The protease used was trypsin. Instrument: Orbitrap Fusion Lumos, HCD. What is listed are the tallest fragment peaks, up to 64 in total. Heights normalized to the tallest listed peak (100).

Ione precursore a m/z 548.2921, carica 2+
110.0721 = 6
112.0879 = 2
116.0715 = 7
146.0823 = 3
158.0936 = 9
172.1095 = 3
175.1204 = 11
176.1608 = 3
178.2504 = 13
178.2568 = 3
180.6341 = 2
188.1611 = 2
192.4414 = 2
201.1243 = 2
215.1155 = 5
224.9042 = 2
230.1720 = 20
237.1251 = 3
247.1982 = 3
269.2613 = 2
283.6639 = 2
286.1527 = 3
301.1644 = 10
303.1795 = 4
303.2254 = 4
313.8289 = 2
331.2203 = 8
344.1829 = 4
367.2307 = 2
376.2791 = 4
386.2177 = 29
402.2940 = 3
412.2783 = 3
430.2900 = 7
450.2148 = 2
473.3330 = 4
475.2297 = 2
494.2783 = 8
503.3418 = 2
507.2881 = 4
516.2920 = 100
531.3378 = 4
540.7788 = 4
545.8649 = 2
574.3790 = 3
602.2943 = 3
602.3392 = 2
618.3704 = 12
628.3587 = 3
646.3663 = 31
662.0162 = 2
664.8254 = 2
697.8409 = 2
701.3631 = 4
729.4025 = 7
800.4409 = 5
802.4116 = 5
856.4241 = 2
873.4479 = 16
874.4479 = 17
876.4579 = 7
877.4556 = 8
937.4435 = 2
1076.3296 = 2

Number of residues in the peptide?
8 amino acid residues.

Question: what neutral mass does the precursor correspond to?
Evaluating 2 × (m/z − 1.00728) gives 1094.570 Da.

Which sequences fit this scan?
1) (tmt)-TVTDM(ox)AGR: 0.99

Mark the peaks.
112.0879 is imm R-NH3, 158.0936 is y1-NH3, 175.1204 is y1, 215.1155 is y2-NH3, 230.1720 is whole tag, 286.1527 is y3-NH3, 303.1795 is y3, 303.2254 is a1, 331.2203 is b1, 386.2177 is y4-CH4SO, 402.2940 is a2, 412.2783 is b2-H2O, 430.2900 is b2, 450.2148 is y4, 503.3418 is a3, 516.2920 is prec-CH4SO++, 531.3378 is b3, 602.2943 is y6-CH4SO, 618.3704 is a4, 628.3587 is b4-H2O, 646.3663 is b4, 701.3631 is y7-CH4SO, 729.4025 is b5-CH4SO, 800.4409 is b6-CH4SO

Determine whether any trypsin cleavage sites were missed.
Missed sites: 0.

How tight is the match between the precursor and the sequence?
The m/z should be 548.2869 in theory, so the error is +9.4 ppm.

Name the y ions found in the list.
y1, y3 and y4.

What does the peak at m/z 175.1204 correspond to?
The peak at m/z 175.1204 comes from y1, that is, the last residue (R), charge 1+.